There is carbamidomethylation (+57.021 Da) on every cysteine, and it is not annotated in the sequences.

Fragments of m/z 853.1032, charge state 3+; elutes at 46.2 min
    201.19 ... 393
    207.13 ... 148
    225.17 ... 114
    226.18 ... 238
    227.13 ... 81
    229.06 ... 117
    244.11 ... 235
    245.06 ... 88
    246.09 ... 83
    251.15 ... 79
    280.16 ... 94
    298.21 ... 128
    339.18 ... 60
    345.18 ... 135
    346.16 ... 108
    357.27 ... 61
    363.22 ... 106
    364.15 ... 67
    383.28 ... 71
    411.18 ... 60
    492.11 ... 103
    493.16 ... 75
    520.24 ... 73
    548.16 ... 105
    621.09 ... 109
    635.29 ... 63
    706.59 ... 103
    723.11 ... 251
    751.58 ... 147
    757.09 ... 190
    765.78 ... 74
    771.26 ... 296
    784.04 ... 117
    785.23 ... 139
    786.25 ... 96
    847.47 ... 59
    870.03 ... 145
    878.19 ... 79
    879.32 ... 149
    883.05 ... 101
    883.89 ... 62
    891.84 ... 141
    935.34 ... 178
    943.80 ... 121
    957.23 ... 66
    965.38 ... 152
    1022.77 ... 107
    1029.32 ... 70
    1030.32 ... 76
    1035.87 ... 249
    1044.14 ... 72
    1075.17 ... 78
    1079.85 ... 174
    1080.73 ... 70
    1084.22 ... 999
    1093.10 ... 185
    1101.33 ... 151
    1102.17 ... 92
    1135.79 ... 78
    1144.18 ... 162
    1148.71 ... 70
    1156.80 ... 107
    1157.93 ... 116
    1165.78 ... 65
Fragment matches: y6++ = 345.18, y20++ = 1144.18, b4++ = 244.11, b16++ = 935.34, b20++ = 1156.80, y2-NH3+ = 229.06
Top candidate: RNSEMHQIQLGENYAPSLSRVK
Match confidence: uncertain, 45%
Observed mass: 2556.288 Da

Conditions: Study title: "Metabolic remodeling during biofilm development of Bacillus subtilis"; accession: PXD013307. The origin of the sample is Bacillus subtilis subsp. subtilis NCIB 3610 = ATCC 6051 = DSM 10. Sample conditions: strain: NCIB 3610; material: pellicle biofilm cells; time: 28 h. Proteolytic enzyme: trypsin. Peptide fragmentation: HCD. Fragment m/z values are accurate only to about 0.5.